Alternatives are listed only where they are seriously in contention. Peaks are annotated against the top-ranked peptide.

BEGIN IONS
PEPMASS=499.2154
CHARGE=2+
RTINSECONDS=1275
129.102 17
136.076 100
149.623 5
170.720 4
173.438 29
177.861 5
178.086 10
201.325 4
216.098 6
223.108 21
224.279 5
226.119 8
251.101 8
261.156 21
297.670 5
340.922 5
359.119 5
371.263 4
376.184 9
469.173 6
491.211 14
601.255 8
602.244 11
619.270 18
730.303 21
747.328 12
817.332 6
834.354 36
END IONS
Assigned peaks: 129.102: y1-H2O, 136.076: immonium Y, 216.098: int SQ, 223.108: a2, 251.101: b2, 261.156: y2, 359.119: int QDD, 376.184: y3, 491.211: y4, 601.255: y5-H2O, 602.244: y5-NH3, 619.270: y5, 730.303: y6-NH3, 747.328: y6, 817.332: y7-NH3, 834.354: y7
First choice: YSQQDDNK
Probability: 99%
Next best: none in contention
Mods: none
Elemental formula: C40H60N12O18
Monoisotopic mass: 996.4149 Da
Mass error: +1.4 ppm
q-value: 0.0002
Protein's organism: Mus musculus
Measured neutral mass: 996.416 Da
Order taken from the database: N7-K8

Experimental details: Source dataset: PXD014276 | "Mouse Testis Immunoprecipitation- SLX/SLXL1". Species: Mus musculus. Sample details: material: testis lysate; treatment: SLX/SLXL1 antibody immunoprecipitation. Enzymatic digestion was performed using trypsin. Ions fragmented via HCD.